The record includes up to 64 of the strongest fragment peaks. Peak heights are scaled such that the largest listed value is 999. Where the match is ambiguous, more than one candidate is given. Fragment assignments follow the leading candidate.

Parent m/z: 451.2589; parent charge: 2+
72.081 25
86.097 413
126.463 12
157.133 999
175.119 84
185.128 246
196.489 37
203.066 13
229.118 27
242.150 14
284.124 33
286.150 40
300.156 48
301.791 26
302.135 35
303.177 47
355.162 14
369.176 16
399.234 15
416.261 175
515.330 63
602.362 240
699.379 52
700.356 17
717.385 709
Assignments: y1 at 175.119, y2 at 303.177, y3 at 416.261, y4 at 515.330, y5 at 602.362, y6 at 717.385, b2 at 185.128, b3 at 300.156, y2-NH3 at 286.150, y3-NH3 at 399.234, y6-H2O at 699.379, y6-NH3 at 700.356, b4-H2O at 369.176, a2 at 157.133, int. DS at 203.066, int. ID at 229.118, int. LQ at 242.150, int. DSV-H2O at 284.124, int. DSV at 302.135, immonium V at 72.081, immonium L/I at 86.097
Best hit: AIDSVLQR (0.99)
Calculated mass: 900.5029 Da
Intensity explained: 97%
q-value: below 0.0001
Protein: Synaptobrevin homolog YKT6 (SMACR_01930, A0A8S8ZGL1)
Protein positions: 156-163
Taxon: Sordaria macrospora
Measured neutral mass: 900.503 Da

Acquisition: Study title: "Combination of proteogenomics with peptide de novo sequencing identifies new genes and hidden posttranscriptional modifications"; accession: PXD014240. The origin of the sample is Sordaria macrospora. Experimental condition: strain: R19027 (wild type); genotype: wild type; genome: PRJNA391581; material: mycelium; time: 7 days; medium: BMM liquid medium; method: trypsin digestion, pH 8. The peptides result from digestion with trypsin.